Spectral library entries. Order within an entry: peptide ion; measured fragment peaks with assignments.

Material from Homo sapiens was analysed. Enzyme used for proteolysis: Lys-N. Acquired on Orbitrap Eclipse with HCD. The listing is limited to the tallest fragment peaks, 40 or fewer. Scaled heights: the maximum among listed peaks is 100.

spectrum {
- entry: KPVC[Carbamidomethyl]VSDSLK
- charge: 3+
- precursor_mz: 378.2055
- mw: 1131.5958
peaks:
120.081,49.4
120.091,4.3
129.102,100.0 (y1-H2O)
130.087,6.0 (y1-NH3)
133.043,13.5 (C(cam) immonium)
136.075,6.2
147.113,11.6 (y1)
166.086,31.3
226.155,6.6 (b2)
229.026,14.4
240.135,6.8
243.130,4.4 (b4 2+)
290.098,4.8 (int SDS)
294.181,8.7
304.180,4.8
307.216,5.3 (b3-H2O)
325.223,15.3 (b3)
333.156,7.3
341.230,4.1
347.230,12.1 (y3)
360.690,7.2
369.204,10.2
386.184,4.0
394.248,6.0
444.229,5.4
461.250,5.4
462.254,14.2 (y4)
468.227,7.8 (b4-NH3)
485.256,26.8 (b4)
486.251,6.1
498.272,9.2
531.277,4.5 (y5-H2O)
549.288,33.4 (y5)
584.323,5.3 (b5)
589.346,9.4
591.296,4.7
607.355,10.2
608.323,8.9
609.309,10.3
626.331,5.5
}
Confidence: very strong

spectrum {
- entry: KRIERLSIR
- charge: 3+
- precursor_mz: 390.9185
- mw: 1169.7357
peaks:
120.080,10.9
129.102,23.7
131.735,5.6
134.936,5.3
140.580,5.8
149.023,14.9
175.119,23.8 (y1)
213.122,6.0
218.979,10.3
229.019,15.6
268.174,8.1 (b2-NH3)
288.204,6.2 (y2)
303.175,9.5
322.713,14.7 (y5 2+)
333.224,10.1
342.221,11.7 (b5 2+)
348.221,10.1 (y8 3+)
348.550,7.2
365.557,9.8
371.238,13.3
375.236,14.1 (y3)
379.237,6.8
379.567,30.9
385.244,100.0 (precursor-NH3 3+)
385.300,10.5
387.239,8.9 (y6 2+)
419.827,6.0
433.763,9.7 (b7-NH3 2+)
442.272,9.8 (b7 2+)
443.775,31.1 (y7 2+)
484.821,15.5
488.318,19.8 (y4)
498.821,7.6 (b8 2+)
507.823,16.5
513.314,21.5 (y8-NH3 2+)
527.332,9.6 (b4)
568.905,5.6
577.360,7.9
652.354,9.1
1052.820,8.4
}
Confidence: very strong